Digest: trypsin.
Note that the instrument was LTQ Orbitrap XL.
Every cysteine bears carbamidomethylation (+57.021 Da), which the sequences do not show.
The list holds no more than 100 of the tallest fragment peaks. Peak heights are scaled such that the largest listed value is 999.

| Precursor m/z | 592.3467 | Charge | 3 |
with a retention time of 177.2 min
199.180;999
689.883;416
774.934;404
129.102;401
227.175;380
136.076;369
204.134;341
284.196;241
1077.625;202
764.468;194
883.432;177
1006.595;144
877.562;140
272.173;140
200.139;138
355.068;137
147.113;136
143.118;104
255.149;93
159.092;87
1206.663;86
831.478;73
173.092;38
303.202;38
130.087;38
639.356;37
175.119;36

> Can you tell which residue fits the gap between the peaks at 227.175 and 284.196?
The observed gap, 57.021, agrees with the residue mass of glycine (G), 57.021.

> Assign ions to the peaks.
147.113 (y1 +K) | 204.134 (y2 +G) | 303.202 (y3 +V) | 764.468 (y7) | 877.562 (y8 +I) | 1006.595 (y9 +E) | 1077.625 (y10 +A) | 1206.663 (y11 +E) | 639.356 (y12²⁺ +A) | 689.883 (y13²⁺ +T) | 774.934 (y15²⁺ +GI) | 831.478 (y16²⁺ +L) | 227.175 (b2 +IL) | 284.196 (b3 +G) | 129.102 (y1-H2O) | 130.087 (y1-NH3) | 199.180 (a2) | 173.092 (int(TA)) | 136.076 (imm(Y))

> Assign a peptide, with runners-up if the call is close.
1. ILGITAEAEIGKIYVGK (99%)

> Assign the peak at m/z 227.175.
m/z: 227.175 | Ion: b2 | Description: the first 2 residues (IL), charge 1+